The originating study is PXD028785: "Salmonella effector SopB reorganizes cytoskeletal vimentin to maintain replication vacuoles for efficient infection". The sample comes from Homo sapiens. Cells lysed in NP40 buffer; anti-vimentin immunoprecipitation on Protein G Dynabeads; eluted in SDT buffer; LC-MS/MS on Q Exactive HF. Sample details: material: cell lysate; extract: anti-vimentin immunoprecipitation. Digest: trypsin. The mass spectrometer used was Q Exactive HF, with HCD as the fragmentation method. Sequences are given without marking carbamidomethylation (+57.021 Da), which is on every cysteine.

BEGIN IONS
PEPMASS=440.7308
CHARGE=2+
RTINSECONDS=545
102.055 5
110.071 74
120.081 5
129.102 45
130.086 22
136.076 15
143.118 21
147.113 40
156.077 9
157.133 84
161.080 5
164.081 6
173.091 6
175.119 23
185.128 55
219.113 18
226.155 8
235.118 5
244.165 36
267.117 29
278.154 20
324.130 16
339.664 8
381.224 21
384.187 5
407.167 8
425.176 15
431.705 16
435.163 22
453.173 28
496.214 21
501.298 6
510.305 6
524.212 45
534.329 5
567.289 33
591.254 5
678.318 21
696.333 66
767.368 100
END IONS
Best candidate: IAEGEHPK - high
Mods: none
Molecular formula: C38H61N11O13
Error: +2.3 ppm
Bonds covered: 6 of 7
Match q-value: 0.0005
Precursor neutral mass: 879.447 Da
Assignments:
mz,ion
102.055,Imm-E
110.071,Imm-H
129.102,y1-18
130.086,y1-17
147.113,y1
157.133,a2
185.128,b2
226.155,y2-18
235.118,int(HP)
244.165,y2
324.130,int(GEH)
339.664,y6-18^2
381.224,y3
384.187,y7^2
453.173,int(EGEH)
567.289,y5
678.318,y6-18
696.333,y6
767.368,y7